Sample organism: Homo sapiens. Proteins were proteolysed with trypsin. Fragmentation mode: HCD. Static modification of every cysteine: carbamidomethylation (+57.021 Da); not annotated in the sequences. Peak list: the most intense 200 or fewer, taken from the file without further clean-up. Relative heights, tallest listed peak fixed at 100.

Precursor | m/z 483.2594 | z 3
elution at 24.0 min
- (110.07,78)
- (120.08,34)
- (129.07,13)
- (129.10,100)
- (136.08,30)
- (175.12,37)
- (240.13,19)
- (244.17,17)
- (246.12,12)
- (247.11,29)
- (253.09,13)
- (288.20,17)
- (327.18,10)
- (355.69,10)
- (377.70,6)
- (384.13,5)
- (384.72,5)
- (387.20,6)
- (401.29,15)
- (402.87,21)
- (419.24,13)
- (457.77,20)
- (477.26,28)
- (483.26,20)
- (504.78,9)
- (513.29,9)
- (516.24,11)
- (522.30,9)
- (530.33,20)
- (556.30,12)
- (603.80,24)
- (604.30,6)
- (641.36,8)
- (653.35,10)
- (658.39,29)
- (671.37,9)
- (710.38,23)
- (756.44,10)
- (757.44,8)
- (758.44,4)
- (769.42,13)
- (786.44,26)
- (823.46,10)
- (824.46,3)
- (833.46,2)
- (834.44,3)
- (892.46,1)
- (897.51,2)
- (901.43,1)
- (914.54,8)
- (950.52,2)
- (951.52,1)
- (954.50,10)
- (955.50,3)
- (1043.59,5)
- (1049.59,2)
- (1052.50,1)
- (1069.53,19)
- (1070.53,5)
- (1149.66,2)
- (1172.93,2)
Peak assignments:
immonium H	110.07
y1	175.12
y2	288.20
y5++	327.18
y6++	355.69
HDM internal	384.13
y10+++	402.87
y3	419.24
y4	556.30
y10++	603.80
y10++ 13C	604.30
y5	653.35
y6	710.38
y7	823.46
y7 13C	824.46
b8	892.46
y8	954.50
y8 13C	955.50
y9-NH3	1052.50
y9	1069.53
y9 13C	1070.53
Sequence: KLHDMLGPHMLR
Assignment confidence: very strong
Other possibilities: none in contention
Matched intensity: 36% | Protein match: Chromodomain-helicase-DNA-binding protein 4 (CHD4, Q14839) | Species: Homo sapiens | Observed mass: 1446.756 Da | Stretches of unproven order: K1-L2